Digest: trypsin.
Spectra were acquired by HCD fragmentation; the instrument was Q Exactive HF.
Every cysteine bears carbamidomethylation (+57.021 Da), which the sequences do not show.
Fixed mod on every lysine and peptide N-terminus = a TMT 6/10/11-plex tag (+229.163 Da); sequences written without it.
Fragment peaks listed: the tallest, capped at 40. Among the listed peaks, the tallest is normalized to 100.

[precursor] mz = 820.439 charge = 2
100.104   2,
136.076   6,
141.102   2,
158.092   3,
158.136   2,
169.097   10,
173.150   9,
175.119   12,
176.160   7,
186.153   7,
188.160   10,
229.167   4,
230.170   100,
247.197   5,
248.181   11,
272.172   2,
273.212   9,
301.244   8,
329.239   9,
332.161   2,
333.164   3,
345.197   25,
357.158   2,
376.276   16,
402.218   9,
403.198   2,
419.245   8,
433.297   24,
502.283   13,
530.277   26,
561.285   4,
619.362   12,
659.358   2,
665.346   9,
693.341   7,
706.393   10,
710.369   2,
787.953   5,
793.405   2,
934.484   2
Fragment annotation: 230.170 cleaved tag | 530.277 b3 | 345.197 b1 | 433.297 y2 | 376.276 y1 | 502.283 a3 | 619.362 y4 | 706.393 y5 | 402.218 b2 | 665.346 a4 | 693.341 b4 | 136.076 Y immonium | 934.484 b6
Sequence: DGQYQLSGEGK
Confidence in the match: firm
Intensity explained: 64%
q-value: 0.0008
Measured neutral mass: 1638.863 Da
Order not shown by the fragments: Q5-L6, G8-E9